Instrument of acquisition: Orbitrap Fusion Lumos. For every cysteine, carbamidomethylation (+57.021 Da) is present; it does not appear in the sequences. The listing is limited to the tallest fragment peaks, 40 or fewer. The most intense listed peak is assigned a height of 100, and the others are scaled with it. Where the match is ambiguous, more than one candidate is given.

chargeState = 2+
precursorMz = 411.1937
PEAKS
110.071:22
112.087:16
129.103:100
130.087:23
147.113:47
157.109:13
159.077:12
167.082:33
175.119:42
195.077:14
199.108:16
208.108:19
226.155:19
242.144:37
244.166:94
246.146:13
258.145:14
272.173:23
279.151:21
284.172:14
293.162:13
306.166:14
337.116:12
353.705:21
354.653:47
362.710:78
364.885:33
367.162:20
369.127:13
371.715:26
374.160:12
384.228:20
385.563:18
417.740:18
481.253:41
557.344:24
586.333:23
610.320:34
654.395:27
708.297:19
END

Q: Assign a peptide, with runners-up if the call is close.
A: IPEAS[Phospho]PK [0.99]

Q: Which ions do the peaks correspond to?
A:
129.103 → y1-H2O
130.087 → y1-NH3
147.113 → y1
226.155 → y2-H2O
244.166 → y2
354.653 → y6++
384.228 → y4-H3PO4
610.320 → y6-H3PO4
708.297 → y6

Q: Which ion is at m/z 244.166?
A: The ion y2 gives the peak at m/z 244.166; it corresponds to the last 2 residues (PK), charge 1+.

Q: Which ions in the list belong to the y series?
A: y1, y2 and y6.